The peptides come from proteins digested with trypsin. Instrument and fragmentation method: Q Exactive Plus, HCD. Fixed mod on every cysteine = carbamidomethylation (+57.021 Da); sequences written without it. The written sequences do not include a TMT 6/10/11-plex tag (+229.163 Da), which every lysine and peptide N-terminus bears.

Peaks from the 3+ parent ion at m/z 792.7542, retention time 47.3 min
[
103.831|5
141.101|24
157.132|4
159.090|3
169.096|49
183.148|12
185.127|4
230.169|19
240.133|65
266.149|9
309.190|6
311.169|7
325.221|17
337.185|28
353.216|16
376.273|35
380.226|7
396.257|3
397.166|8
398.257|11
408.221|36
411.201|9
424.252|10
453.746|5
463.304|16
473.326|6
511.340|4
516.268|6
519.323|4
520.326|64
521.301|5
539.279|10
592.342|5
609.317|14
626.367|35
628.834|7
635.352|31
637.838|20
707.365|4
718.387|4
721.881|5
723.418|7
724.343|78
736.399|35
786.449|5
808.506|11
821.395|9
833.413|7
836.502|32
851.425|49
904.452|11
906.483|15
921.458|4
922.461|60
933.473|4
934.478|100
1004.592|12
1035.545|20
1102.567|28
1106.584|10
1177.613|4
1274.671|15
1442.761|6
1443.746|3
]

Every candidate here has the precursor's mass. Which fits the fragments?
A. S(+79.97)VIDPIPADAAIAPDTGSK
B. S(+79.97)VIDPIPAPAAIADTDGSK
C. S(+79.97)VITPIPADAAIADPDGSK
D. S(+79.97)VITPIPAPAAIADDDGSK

B fits best.

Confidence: 99%
Assigned peaks: {"934.478": "b6", "724.343": "b4", "240.133": "int(APA)", "520.326": "y3", "922.461": "y7", "851.425": "y6", "169.096": "int(PA)", "408.221": "int(PAPAA)", "736.399": "y5", "626.367": "b4-H3PO4", "376.273": "y1", "836.502": "b6-H3PO4", "635.352": "y4", "1102.567": "b8", "337.185": "int(PAPA)", "141.101": "int(PA-CO)", "1035.545": "y8", "637.838": "y11++", "230.169": "intact tag", "353.216": "int(PAAI)", "463.304": "y2", "906.483": "a6", "1274.671": "y11", "609.317": "b3", "1004.592": "b8-H3PO4", "904.452": "y7-H2O", "398.257": "b2-H3PO4", "1106.584": "y9", "424.252": "int(PAAIA)", "539.279": "int(PAAIAD)", "821.395": "b5", "266.149": "int(PAP)", "397.166": "b1", "723.418": "b5-H3PO4", "628.834": "y11-H2O++", "311.169": "int(APAA)", "833.413": "y6-H2O", "1442.761": "y13", "721.881": "y13++", "521.301": "int(PAPAAI)", "185.127": "int(AI)", "718.387": "y5-H2O", "157.132": "int(AI-CO)", "511.340": "b3-H3PO4", "1177.613": "y10"}